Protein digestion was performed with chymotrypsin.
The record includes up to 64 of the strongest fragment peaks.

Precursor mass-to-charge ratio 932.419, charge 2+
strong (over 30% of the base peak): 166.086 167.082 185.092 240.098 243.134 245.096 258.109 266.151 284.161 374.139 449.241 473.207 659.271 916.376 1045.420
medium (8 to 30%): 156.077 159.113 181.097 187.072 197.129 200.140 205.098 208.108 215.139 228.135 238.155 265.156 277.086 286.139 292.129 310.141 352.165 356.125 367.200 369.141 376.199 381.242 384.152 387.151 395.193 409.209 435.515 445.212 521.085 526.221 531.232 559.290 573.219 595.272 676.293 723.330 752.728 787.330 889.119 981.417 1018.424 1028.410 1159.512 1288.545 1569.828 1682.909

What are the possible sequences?
PM[+15.9949]EVGEQEEIEQPSVF [99%]

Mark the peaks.
y(1) 166.086, b(2)-CH4SO 181.097, b(2) 245.096, y(2) 265.156, int PSV-H2O 266.151, int PSV 284.161, int EVG 286.139, b(3)-CH4SO 310.141, b(3)-H2O 356.125, int EQE-H2O 369.141, b(3) 374.139, int EQE 387.151, b(4)-CH4SO 409.209, a(4) 445.212, y(4) 449.241, b(4) 473.207, y(5)-H2O 559.290, b(6)-CH4SO 595.272, b(6) 659.271, b(7)-CH4SO 723.330, b(7) 787.330, b(8) 916.376, b(9)-CH4SO 981.417, b(9) 1045.420

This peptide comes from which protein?
Synaptonemal complex protein 4 (syp-4, Q9N5K3), residues 420 to 435.

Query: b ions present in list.
b2, b3, b4, b6, b7, b8 and b9.

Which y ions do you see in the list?
y1, y2 and y4.

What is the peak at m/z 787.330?
m/z 787.330 is assigned as b(7), that is, the first 7 residues (PMEVGEQ), charge 1+.